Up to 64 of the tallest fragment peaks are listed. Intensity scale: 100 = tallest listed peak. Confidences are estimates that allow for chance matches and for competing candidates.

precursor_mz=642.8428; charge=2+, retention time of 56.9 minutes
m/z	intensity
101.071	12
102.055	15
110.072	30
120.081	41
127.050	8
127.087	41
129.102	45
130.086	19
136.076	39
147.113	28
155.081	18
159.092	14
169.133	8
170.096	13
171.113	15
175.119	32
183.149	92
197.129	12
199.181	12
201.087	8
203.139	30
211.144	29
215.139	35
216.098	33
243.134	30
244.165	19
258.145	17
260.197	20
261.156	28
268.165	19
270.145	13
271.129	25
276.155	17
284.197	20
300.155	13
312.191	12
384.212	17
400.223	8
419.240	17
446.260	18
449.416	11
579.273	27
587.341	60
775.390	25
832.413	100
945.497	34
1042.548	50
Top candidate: LEPLGPVC(cam)PFR [99%]
Calculated mass: 1283.6696 Da
Mass error: +1.1 ppm
Matched intensity: 36%
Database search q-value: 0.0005
Protein: Decorin (DCN, O46542)
Order not fixed by the main ion series: L1-E2, P6-V7, P9-F10
Matched peaks: 102.055 immonium E | 120.081 immonium F | 175.119 y1 | 215.139 a2 | 243.134 b2 | 268.165 internal-PLG | 312.191 a3 | 419.240 y3 | 579.273 y4 | 775.390 y6 | 832.413 y7 | 945.497 y8 | 1042.548 y9

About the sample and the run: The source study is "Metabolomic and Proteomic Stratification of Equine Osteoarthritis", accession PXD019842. Biological source: Equus caballus. Recorded for this sample: material: synovial fluid; extract: ProteoMiner depleted. enzyme=trypsin. Tandem mass spectra were obtained on Q Exactive.